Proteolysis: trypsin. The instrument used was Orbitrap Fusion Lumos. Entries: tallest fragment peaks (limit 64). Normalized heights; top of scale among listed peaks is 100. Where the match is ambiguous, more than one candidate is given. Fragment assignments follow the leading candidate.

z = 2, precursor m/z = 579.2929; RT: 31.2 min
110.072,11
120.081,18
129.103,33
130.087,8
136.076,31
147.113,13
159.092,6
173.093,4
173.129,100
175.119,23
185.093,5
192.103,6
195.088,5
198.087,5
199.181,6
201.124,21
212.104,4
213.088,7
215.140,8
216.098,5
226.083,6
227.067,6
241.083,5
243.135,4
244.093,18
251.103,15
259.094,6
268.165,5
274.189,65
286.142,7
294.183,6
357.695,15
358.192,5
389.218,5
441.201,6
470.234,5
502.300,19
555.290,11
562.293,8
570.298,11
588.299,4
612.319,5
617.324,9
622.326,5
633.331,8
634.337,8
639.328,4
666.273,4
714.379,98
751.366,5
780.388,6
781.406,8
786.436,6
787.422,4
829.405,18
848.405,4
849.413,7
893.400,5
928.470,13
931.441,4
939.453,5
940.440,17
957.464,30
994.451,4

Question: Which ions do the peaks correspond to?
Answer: {"173.129": "a2+", "714.379": "y6+", "274.189": "y2+", "957.464": "y8+", "175.119": "y1+", "201.124": "b2+", "502.300": "y4+", "244.093": "internal QD", "829.405": "y7+", "940.440": "y8-NH3+", "357.695": "y6++", "570.298": "p-H2O++", "617.324": "y5+", "213.088": "internal DP", "441.201": "internal DPDL", "185.093": "internal DP-CO", "389.218": "y3+", "216.098": "internal QD-CO", "939.453": "y8-H2O+", "470.234": "y8-H2O++", "751.366": "b7-H2O+"}

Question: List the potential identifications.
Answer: TVQDPDLN(deam)VR (prob. 0.99)

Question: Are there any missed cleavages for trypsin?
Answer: The peptide contains none.

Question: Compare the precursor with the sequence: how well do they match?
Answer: theoretical_mz=579.2935; error=-1.0 ppm.

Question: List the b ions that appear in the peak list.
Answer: b2.